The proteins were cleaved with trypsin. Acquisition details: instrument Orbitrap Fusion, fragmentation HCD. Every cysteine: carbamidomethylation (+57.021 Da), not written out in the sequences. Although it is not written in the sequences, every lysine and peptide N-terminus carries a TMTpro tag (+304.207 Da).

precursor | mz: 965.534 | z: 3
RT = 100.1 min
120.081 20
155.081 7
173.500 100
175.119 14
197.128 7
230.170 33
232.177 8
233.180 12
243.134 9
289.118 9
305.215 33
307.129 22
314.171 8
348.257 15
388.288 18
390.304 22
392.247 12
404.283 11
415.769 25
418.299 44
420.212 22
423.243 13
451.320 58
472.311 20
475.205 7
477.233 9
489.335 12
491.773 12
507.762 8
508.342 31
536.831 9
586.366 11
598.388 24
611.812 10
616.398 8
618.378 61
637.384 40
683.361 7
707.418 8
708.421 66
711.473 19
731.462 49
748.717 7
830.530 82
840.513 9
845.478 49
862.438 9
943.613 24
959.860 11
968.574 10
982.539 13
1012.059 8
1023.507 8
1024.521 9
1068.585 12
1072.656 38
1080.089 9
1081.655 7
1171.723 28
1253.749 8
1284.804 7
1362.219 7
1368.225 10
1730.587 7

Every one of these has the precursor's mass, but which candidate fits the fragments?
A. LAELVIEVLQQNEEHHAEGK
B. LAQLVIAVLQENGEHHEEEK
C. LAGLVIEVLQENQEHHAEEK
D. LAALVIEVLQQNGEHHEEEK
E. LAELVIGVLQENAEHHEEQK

Final answer: A, LAELVIEVLQQNEEHHAEGK.

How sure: 0.99
Matched peaks:
EL internal	243.13
intact tag	305.22
AEL internal	314.17
a1	390.30
b1	418.30
y5^2	423.24
y1	451.32
EHHA internal	475.21
b2	489.34
y6^2	491.77
y2	508.34
y8-18^2	611.81
b3	618.38
y3	637.38
y4	708.42
b4	731.46
b5	830.53
y5	845.48
y12^2	862.44
b6	943.61
prec-17^3	959.86
y6	982.54
y15-17^2	1024.52
b7	1072.66
b8	1171.72
b9	1284.80